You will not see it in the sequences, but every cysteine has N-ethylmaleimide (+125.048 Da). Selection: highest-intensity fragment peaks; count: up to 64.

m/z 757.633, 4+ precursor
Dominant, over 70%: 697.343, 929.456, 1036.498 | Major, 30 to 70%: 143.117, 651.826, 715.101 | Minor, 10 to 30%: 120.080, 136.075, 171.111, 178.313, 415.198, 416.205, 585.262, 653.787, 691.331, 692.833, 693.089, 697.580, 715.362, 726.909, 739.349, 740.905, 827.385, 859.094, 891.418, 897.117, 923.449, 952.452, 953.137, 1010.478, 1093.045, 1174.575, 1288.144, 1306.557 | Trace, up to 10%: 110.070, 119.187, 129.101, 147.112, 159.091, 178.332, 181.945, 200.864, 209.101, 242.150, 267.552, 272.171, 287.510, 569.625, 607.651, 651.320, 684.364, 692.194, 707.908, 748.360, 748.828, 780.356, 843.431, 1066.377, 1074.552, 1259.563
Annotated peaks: H immonium = 110.070 | y1-H2O = 129.101 | Y immonium = 136.075 | a2 = 143.117 | y1 = 147.112 | W immonium = 159.091 | b2 = 171.111 | internal AH = 209.101 | b3 = 242.150 | y5 = 651.320 | y10(2+) = 653.787 | y17(3+) = 691.331 | y24(4+) = 697.343 | y25(4+) = 715.101 | y6 = 780.356 | y13(2+) = 827.385 | b9 = 843.431 | y22(3+) = 859.094 | y23(3+) = 897.117 | y24(3+) = 929.456 | y15(2+) = 952.452 | y25(3+) = 953.137 | y17(2+) = 1036.498 | y18(2+) = 1093.045 | y19(2+) = 1174.575 | y22(2+) = 1288.144 | y10 = 1306.557
Possible sequences:
  GLAPNGGLYIPAHLPHLPENWEQDW[Trp->Kynurenin]AK (80%)

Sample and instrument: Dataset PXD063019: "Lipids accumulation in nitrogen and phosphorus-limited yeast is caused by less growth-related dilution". Organisms in this study: Yarrowia lipolytica and Rhodotorula toruloides. Experimental condition: strain: IFO0880; material: cells; method: label-free data-dependent acquisition, Orbitrap Fusion Lumos. Digestion enzyme: trypsin. The method of fragmentation was HCD.